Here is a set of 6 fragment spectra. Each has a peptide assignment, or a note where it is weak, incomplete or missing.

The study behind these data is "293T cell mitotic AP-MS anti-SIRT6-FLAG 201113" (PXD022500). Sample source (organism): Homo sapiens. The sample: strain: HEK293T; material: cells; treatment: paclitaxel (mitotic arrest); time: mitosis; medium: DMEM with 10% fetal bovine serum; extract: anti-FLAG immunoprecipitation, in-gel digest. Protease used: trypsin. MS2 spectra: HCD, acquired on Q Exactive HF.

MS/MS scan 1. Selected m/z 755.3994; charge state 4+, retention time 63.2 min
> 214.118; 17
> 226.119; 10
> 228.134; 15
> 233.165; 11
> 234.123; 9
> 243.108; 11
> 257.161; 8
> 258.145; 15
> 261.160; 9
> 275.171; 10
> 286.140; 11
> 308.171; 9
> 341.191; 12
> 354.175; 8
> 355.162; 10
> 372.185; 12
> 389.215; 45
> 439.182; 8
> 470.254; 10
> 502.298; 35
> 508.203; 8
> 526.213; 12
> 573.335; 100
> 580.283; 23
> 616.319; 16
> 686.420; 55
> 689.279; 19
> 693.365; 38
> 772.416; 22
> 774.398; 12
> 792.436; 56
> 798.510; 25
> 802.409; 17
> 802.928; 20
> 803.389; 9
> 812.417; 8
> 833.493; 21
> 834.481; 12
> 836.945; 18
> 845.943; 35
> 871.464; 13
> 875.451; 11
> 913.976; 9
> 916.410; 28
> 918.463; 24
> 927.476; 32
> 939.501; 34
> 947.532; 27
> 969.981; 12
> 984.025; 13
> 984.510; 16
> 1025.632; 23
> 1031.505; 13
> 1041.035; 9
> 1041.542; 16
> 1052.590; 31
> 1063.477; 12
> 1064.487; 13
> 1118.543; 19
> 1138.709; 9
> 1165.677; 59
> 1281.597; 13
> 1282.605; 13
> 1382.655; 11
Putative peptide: no reliable match

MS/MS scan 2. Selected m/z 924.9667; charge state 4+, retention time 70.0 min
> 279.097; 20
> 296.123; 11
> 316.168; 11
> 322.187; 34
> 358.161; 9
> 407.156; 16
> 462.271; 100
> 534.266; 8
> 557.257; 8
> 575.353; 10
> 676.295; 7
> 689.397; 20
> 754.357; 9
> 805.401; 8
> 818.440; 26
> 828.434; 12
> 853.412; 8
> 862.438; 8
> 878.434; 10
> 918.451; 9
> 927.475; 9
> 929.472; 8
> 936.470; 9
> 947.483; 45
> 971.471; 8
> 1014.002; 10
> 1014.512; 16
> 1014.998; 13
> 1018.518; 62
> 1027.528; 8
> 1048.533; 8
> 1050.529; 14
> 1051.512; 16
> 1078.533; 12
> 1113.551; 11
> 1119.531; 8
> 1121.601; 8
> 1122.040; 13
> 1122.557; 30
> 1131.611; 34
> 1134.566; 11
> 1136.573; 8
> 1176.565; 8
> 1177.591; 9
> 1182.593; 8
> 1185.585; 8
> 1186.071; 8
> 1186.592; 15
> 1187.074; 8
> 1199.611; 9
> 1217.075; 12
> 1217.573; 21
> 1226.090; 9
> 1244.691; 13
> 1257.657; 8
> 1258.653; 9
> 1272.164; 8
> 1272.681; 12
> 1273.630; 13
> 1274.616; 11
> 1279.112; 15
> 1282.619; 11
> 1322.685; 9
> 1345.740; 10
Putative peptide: DYQSSLEDLTFNSKPHINM(+15.99)LTILAEENLPFAK with an M+2 precursor
Posterior probability: 0.80
Lower-ranked matches: DYQSSLEDLTFNSKPH(+15.99)INMLTILAEENLPFAK with an M+2 precursor, probability 0.05
Protein's organism: Homo sapiens
Assignments for the leading candidate: 279.097: b2 | 316.168: int PFA | 358.161: int LED | 407.156: b3 | 462.271: y4 | 575.353: y5 | 676.295: b6-H2O | 689.397: y6 | 818.440: y7 | 929.472: y8-H2O | 947.483: y8 | 1018.518: y9 | 1078.533: b28+++ | 1131.611: y10 | 1217.075: b21-H2O++ | 1217.573: b21-NH3++ | 1226.090: b21++ | 1244.691: y11 | 1272.164: y22++ | 1273.630: b22-H2O++ | 1282.619: b22++ | 1322.685: y23++ | 1345.740: y12

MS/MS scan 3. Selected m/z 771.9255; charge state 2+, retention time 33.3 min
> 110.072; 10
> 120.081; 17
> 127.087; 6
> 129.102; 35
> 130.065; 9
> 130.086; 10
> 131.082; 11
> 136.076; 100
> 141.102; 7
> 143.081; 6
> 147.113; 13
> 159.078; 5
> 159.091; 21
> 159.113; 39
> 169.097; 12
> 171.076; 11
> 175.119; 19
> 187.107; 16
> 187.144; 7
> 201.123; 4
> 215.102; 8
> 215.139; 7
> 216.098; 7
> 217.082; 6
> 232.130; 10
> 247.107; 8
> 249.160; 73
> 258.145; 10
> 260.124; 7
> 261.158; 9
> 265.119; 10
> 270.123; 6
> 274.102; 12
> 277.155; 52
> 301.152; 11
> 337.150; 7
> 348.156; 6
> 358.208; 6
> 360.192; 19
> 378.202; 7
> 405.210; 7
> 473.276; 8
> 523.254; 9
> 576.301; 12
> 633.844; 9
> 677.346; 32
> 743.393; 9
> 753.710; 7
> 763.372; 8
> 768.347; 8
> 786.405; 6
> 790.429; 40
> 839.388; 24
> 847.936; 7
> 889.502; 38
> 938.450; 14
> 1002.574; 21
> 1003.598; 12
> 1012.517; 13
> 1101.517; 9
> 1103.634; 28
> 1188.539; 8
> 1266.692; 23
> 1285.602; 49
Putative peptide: YLYTLVITDK(+57.02)EK
Posterior probability: 0.50
Lower-ranked matches: YLYTLVITD(+57.02)KEK, probability 0.25
Assignments for the leading candidate: 129.102: y1-H2O | 130.086: y1-NH3 | 136.076: Imm-Y | 147.113: y1 | 187.144: int TL-CO | 215.139: int TL | 217.082: int TD | 247.107: int YT-H2O | 249.160: a2 | 258.145: y2-H2O | 265.119: int YT | 277.155: b2 | 301.152: int DK(+57.02) | 360.192: int LYT-H2O | 378.202: int LYT | 523.254: b4-H2O | 576.301: y4 | 633.844: y10++ | 677.346: y5 | 790.429: y6 | 889.502: y7 | 1002.574: y8 | 1103.634: y9 | 1266.692: y10

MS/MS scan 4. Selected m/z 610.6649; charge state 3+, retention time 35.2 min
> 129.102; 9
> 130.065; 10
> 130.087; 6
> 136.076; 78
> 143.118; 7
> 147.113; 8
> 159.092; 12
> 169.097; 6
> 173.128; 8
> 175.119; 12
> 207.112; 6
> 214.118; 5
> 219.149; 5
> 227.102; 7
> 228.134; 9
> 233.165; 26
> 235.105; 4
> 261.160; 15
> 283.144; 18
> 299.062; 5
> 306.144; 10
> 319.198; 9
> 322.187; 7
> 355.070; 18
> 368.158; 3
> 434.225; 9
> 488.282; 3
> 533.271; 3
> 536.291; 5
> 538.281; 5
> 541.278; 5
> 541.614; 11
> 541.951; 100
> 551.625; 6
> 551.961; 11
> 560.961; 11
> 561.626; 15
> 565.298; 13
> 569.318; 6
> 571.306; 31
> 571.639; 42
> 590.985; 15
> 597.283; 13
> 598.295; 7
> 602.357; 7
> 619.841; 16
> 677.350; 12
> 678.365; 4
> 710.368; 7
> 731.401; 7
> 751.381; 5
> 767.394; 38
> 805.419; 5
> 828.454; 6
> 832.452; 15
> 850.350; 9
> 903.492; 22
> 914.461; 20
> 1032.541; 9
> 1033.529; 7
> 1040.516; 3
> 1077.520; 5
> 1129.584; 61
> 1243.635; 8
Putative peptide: IFVGGLNPEATEEK(+57.02)IR
Posterior probability: 0.50
Lower-ranked matches: IFVGGLNPEATEE(+57.02)KIR, probability 0.20
Assignments for the leading candidate: 175.119: y1 | 214.118: int VGG | 228.134: int GGL | 233.165: a2 | 261.160: b2 | 565.298: y9++ | 602.357: y4 | 731.401: y5 | 832.452: y6 | 903.492: y7 | 1032.541: y8 | 1129.584: y9 | 1243.635: y10

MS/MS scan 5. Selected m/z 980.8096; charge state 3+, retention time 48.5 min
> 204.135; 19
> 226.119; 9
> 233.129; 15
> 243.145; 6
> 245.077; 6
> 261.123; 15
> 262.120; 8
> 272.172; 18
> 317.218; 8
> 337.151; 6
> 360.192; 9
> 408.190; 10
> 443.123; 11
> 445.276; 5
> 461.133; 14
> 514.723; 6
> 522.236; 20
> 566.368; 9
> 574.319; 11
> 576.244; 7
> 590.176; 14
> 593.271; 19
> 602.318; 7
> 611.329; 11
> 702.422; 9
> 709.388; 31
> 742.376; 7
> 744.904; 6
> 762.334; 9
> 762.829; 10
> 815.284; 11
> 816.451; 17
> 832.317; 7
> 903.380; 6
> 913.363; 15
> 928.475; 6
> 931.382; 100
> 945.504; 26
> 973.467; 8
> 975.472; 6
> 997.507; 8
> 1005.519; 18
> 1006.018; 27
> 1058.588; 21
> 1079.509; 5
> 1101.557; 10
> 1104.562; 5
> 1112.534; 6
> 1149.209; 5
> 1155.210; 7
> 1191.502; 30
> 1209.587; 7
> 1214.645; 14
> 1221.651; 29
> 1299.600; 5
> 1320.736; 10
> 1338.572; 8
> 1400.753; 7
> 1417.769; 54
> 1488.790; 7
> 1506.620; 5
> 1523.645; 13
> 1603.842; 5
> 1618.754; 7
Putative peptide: C(+39.99)TTDENKVPYFNAPVYLENKEQIGK
Posterior probability: 0.70
Assignments: 204.135: y2 | 233.129: int PY-CO | 243.145: int NK | 245.077: int DE | 261.123: int PY | 262.120: int FN | 317.218: y3 | 360.192: int VPY | 408.190: int PYF | 443.123: b4-H2O | 445.276: y4 | 461.133: b4 | 514.723: b9++ | 522.236: int PYFN | 574.319: y5 | 590.176: b5 | 593.271: int PYFNA | 602.318: y10-H2O++ | 611.329: y10++ | 702.422: y6 | 709.388: y12++ | 744.904: y13++ | 762.334: b13++ | 762.829: b13++ isotope | 815.284: b7-NH3 | 816.451: y7 | 832.317: b7 | 913.363: b8-H2O | 928.475: y8-NH3 | 931.382: b8 | 945.504: y8 | 1005.519: y17++ | 1006.018: y17++ isotope | 1058.588: y9 | 1191.502: b10 | 1221.651: y10 | 1320.736: y11 | 1338.572: b11 | 1400.753: y12-NH3 | 1417.769: y12 | 1488.790: y13 | 1506.620: b13-NH3 | 1523.645: b13

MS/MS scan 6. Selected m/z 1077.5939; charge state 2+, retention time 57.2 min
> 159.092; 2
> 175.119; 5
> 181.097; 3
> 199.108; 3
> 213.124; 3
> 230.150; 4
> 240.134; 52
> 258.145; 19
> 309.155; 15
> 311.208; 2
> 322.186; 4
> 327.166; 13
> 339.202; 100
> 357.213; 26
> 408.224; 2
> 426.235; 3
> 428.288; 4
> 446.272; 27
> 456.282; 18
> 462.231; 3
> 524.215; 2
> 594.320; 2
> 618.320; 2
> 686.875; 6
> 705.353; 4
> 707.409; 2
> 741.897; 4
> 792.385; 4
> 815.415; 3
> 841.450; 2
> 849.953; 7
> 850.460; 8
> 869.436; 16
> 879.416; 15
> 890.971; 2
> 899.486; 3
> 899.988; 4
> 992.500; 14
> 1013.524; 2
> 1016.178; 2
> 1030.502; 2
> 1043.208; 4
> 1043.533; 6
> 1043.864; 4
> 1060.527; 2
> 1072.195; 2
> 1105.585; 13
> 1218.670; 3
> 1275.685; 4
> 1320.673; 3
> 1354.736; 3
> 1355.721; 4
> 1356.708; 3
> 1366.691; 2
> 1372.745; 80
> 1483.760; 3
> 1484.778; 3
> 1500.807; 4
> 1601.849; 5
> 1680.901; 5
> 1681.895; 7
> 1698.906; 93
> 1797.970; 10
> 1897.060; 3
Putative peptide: (+57.02)-ISVVPTQPGLLLSSSGDGTLR
Posterior probability: 0.70
Assignments: 175.119: y1 | 181.097: int PT-H2O | 199.108: int PT | 230.150: a2 | 240.134: b2-H2O | 258.145: b2 | 309.155: int PTQ-H2O | 327.166: int PTQ | 339.202: b3-H2O | 357.213: b3 | 426.235: int VPTQ | 428.288: a4 | 446.272: y4 | 456.282: b4 | 594.320: int PTQPGL | 618.320: y6 | 686.875: y14++ | 705.353: y7 | 741.897: y15-H2O++ | 792.385: y8 | 849.953: y17++ | 850.460: y17++ isotope | 879.416: y9 | 890.971: y18-NH3++ | 899.486: y18++ | 899.988: y18++ isotope | 992.500: y10 | 1105.585: y11 | 1218.670: y12 | 1275.685: y13 | 1354.736: y14-H2O | 1355.721: y14-NH3 | 1372.745: y14 | 1500.807: y15 | 1601.849: y16 | 1680.901: y17-H2O | 1681.895: y17-H2O isotope | 1698.906: y17 | 1797.970: y18